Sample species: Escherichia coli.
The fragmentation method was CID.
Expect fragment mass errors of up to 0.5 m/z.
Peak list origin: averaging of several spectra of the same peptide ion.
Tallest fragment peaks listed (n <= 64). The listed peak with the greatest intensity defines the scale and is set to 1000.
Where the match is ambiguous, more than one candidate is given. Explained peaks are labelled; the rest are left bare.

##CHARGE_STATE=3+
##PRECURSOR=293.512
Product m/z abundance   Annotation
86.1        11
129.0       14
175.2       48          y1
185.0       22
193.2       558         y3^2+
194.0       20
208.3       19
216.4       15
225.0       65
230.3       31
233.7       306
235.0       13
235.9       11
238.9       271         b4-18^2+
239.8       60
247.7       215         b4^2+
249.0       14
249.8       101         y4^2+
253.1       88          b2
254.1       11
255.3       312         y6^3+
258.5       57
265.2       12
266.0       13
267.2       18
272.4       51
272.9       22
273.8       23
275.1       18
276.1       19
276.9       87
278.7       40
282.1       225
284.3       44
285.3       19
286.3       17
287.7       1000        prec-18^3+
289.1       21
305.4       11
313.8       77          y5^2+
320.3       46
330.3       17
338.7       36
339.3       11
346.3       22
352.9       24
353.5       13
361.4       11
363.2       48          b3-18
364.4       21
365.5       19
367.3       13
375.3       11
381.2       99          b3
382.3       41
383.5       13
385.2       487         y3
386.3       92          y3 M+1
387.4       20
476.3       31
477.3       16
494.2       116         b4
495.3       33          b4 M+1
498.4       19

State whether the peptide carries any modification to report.
No, nothing to report.

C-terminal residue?
R, that is, arginine.

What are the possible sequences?
DHKLPIR
Match probability: 98%

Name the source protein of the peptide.
Uridylate kinase (pyrH, P0A7E9), residues 210 to 216.

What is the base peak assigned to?
At m/z 287.7 the ion is prec-18^3+, which denotes the whole peptide after loss of water.